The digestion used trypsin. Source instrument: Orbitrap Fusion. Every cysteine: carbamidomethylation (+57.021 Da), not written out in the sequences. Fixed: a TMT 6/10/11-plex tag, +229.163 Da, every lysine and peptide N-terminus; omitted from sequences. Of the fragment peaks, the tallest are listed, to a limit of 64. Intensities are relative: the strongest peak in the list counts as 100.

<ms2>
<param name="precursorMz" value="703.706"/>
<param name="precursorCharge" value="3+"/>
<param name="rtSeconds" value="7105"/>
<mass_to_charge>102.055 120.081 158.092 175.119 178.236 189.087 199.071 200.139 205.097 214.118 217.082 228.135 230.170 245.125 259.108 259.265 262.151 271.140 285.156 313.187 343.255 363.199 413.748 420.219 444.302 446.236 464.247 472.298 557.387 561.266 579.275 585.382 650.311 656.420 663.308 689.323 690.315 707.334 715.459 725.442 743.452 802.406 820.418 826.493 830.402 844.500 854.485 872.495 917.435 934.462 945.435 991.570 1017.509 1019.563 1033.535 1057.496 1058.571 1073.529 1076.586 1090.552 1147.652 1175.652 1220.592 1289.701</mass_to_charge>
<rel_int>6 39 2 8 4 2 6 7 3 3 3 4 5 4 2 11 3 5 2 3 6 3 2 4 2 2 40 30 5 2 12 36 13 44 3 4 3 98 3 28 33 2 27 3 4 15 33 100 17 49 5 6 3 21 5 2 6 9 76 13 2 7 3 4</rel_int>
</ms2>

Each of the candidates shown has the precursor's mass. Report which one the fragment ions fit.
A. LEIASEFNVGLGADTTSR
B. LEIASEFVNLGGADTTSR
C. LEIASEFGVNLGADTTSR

Candidate C.

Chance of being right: 0.99
Fragment annotation:
- 102.055: immonium E
- 120.081: immonium F
- 158.092: y1-NH3
- 175.119: y1
- 189.087: int(TS)
- 199.071: int(SE-H2O)
- 200.139: int(NL-CO)
- 205.097: int(FG)
- 214.118: int(VN)
- 217.082: int(SE)
- 228.135: int(NL)
- 230.170: cleaved tag
- 245.125: y2-NH3
- 262.151: y2
- 271.140: int(GVN)
- 285.156: int(NLG)
- 343.255: b1
- 363.199: y3
- 444.302: a2
- 446.236: y4-H2O
- 464.247: y4
- 472.298: b2
- 557.387: a3
- 561.266: y5-H2O
- 579.275: y5
- 585.382: b3
- 650.311: y6
- 656.420: b4
- 689.323: y7-H2O
- 707.334: y7
- 715.459: a5
- 725.442: b5-H2O
- 743.452: b5
- 802.406: y8-H2O
- 820.418: y8
- 844.500: a6
- 854.485: b6-H2O
- 872.495: b6
- 917.435: y9-NH3
- 934.462: y9
- 991.570: a7
- 1019.563: b7
- 1033.535: y10
- 1058.571: b8-H2O
- 1073.529: y11-NH3
- 1076.586: b8
- 1090.552: y11
- 1147.652: a9
- 1175.652: b9
- 1220.592: y12-NH3
- 1289.701: b10